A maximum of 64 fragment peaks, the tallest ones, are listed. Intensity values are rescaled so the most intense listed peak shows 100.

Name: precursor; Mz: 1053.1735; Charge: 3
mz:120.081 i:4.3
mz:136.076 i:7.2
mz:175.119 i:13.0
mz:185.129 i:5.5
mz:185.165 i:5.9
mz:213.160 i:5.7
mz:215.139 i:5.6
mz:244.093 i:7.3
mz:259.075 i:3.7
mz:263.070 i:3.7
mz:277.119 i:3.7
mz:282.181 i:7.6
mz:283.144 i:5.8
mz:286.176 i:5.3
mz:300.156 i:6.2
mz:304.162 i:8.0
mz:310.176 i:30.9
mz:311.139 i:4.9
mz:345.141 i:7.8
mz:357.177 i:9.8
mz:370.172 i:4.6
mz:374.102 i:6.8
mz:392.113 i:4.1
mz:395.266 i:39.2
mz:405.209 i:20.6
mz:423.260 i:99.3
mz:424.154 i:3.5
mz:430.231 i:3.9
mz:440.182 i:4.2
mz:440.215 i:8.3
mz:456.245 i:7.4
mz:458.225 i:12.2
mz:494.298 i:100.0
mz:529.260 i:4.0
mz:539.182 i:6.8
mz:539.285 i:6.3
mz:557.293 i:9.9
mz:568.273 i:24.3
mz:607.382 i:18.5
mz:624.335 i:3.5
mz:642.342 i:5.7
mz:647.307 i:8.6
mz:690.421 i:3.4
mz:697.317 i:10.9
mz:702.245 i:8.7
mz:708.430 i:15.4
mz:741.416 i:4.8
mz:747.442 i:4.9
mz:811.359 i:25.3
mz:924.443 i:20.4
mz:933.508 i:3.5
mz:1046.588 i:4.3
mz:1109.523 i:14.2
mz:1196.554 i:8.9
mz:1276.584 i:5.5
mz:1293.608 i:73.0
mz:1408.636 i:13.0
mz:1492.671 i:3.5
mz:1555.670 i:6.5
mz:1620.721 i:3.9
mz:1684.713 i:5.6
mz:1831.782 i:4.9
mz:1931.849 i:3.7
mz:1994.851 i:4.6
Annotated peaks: y1 175.119; y2 304.162; y3 405.209; y4 568.273; y5 697.317; y6 811.359; y7 924.443; y9 1109.523; y10 1196.554; y11 1293.608; y11^2 647.307; y12 1408.636; y13 1555.670; y14 1684.713; y15 1831.782; y16 1994.851; b3 310.176; b4 423.260; b5 494.298; b6 607.382; b7 708.430; y11-17 1276.584; y14-64 1620.721; b7-18 690.421; b8-18 747.442; b10-18 933.508; b11-18 1046.588; a3 282.181; a4 395.266; internal IA 185.129; internal VI-28 185.165; internal VI 213.160; internal LT 215.139; internal NE 244.093; internal M(+15.99)D 263.070; internal FE 277.119; internal YF-28 283.144; internal ALT 286.176; internal GEL 300.156; internal YF 311.139; internal TGGE 345.141; internal LNE 357.177; internal PSGQ 370.172; internal EM(+15.99)D-18 374.102; internal EM(+15.99)D 392.113; internal FEM(+15.99) 424.154; internal YFE 440.182; internal FEM(+15.99)D 539.182; imm(F) 120.081; imm(Y) 136.076
Peptide: (-17.03)-QVVIALTGGELVYFEM(+15.99)DPSGQLNEYTER, 99%
Monoisotopic mass: 3156.4961 Da
Precursor error: +0.8 ppm
Observed mass: 3156.499 Da

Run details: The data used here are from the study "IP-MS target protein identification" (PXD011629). The sample: material: SDS-PAGE gel band of immunoprecipitate; treatment: immunoprecipitation with monoclonal antibody; extract: antibody pull-down, in-gel digest. Digestion of the proteins employed trypsin. Fragmentation used: HCD.